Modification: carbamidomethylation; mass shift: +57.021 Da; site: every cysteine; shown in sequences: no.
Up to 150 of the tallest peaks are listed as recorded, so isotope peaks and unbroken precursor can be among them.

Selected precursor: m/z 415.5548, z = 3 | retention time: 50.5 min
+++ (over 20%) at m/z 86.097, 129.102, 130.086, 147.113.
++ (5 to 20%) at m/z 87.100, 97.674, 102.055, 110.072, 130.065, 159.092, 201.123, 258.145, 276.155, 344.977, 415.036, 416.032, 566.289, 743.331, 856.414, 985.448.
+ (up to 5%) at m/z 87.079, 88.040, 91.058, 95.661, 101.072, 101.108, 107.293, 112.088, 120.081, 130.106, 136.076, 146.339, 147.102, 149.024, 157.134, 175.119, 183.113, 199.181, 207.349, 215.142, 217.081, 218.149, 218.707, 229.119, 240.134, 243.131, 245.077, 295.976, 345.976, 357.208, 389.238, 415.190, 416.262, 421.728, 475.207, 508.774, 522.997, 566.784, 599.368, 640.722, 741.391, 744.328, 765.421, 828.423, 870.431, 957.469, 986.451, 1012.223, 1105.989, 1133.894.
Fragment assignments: 147.113 = y1 +K; 276.155 = y2 +E; 389.238 = y3 +L; 508.774 = y8++; 566.289 = y9++ +D; 229.119 = b2 +LD; 856.414 = b7; 129.102 = y1-H2O; 130.086 = y1-NH3; 258.145 = y2-H2O; 201.123 = a2; 828.423 = a7; 217.081 = int DE-CO; 245.077 = int DE; 86.097 = imm. L/I; 88.040 = imm. D; 101.072 = imm. Q; 101.108 = imm. K; 102.055 = imm. E; 112.088 = imm. R-NH3; 87.100 = imm. L/I iso1; 130.106 = y1-H2O iso1
Top candidate: LDEDRVQLEK [99%]
Formula: C52H89N15O20
Calculated mass: 1243.6408 Da
Mass error: +1.4 ppm
Matched intensity: 58%
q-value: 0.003
Protein's organism: Leishmania tarentolae
Order taken from the database: E3-Q7

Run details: Organisms in this study: Leishmania tarentolae and Trypanosoma cruzi cruzi. For digestion, trypsin was used. Instrument used: Q Exactive. Fragmentation used: HCD.